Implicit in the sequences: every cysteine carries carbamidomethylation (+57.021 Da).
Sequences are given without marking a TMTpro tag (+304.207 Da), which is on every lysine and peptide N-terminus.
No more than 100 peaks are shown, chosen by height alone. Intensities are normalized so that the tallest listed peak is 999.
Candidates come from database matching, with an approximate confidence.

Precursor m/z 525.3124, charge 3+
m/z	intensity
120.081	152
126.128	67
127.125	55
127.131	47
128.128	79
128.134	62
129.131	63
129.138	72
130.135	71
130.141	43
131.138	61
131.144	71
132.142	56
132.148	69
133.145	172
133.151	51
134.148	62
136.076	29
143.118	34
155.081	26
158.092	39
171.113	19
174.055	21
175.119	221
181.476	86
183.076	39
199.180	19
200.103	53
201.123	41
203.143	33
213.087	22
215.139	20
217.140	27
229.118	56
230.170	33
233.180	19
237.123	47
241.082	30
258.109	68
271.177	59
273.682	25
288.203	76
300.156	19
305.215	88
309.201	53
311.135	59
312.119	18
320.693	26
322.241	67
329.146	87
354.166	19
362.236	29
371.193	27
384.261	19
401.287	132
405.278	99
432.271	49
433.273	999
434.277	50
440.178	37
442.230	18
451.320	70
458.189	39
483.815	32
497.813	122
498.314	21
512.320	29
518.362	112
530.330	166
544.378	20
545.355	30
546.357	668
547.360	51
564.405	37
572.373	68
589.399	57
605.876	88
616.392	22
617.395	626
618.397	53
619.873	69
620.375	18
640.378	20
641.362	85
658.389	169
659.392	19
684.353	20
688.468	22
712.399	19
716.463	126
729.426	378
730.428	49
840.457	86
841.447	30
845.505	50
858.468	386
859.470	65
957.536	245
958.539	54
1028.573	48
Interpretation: QIAVEAQEILR
Confidence: 0.99
Chemical formula: C63[13C]7H121N17[15N]2O21
Error: -0.4 ppm
Intensity explained: 82%
Cleavages seen: 10 of 10
Marked peaks: 175.119 (y1), 288.203 (y2), 401.287 (y3), 530.330 (y4), 658.389 (y5), 729.426 (y6), 858.468 (y7), 957.536 (y8), 1028.573 (y9), 433.273 (b1), 546.357 (b2), 617.395 (b3), 716.463 (b4), 845.505 (b5), 158.092 (y1-NH3), 271.177 (y2-NH3), 384.261 (y3-NH3), 512.320 (y4-H2O), 640.378 (y5-H2O), 641.362 (y5-NH3), 320.693 (y5-H2O 2+), 712.399 (y6-NH3), 840.457 (y7-H2O), 841.447 (y7-NH3), 405.278 (a1), 518.362 (a2), 589.399 (a3), 688.468 (a4), 143.118 (internal AV-CO), 171.113 (internal AV), 200.103 (internal AQ), 201.123 (internal VE-CO), 229.118 (internal VE), 258.109 (internal QE), 300.156 (internal AVE), 311.135 (internal EAQ-H2O), 329.146 (internal EAQ), 371.193 (internal QEI), 442.230 (internal AQEI), 458.189 (internal EAQE), 305.215 (whole tag), 126.128 (reporter), 127.125 (reporter), 127.131 (reporter), 128.128 (reporter), 128.134 (reporter), 129.131 (reporter), 129.138 (reporter), 130.135 (reporter), 130.141 (reporter), 131.138 (reporter), 131.144 (reporter), 132.142 (reporter), 132.148 (reporter), 133.145 (reporter), 133.151 (reporter), 134.148 (reporter), 434.277 (b1 iso1), 547.360 (b2 iso1), 618.397 (b3 iso1), 659.392 (y5 iso1), 730.428 (y6 iso1), 859.470 (y7 iso1), 958.539 (y8 iso1)

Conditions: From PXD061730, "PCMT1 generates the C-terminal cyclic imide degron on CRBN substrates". The study covers Homo sapiens and Mus musculus. The sample: run type: fraction series; material: hippocampus; tmt channels: wild type and Crbn knockout mice (4 each); fraction: 4. The proteins underwent trypsin digestion. Peptides were fragmented with HCD and the spectra were recorded on Orbitrap Eclipse.